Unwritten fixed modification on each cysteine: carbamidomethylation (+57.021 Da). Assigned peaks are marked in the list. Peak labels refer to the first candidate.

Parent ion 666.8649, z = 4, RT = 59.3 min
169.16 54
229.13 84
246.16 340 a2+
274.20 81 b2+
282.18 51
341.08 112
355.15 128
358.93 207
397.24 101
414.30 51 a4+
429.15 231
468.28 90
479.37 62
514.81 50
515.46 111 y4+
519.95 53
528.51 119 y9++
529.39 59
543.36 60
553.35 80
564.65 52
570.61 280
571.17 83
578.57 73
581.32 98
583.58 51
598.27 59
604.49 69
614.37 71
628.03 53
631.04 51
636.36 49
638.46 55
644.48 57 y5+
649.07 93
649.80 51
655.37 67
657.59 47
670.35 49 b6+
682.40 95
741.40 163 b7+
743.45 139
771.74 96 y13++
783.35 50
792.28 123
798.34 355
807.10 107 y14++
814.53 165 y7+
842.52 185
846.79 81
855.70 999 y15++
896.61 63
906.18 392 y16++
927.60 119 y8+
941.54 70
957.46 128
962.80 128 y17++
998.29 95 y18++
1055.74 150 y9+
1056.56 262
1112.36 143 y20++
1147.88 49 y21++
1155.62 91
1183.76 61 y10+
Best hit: CIPALDALTPANEDQKIGIEIVKR (prob. 99%)
Precursor mass error: -0.4 ppm | Cleavages seen: 15 of 23 | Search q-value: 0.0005 | Species: Pogona vitticeps

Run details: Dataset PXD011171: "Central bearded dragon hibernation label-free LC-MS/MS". Species of origin: Pogona vitticeps. Protease used: trypsin. What were the spectra measured on? Orbitrap Fusion Lumos. MS2 resolution: low (0.5 m/z tolerance).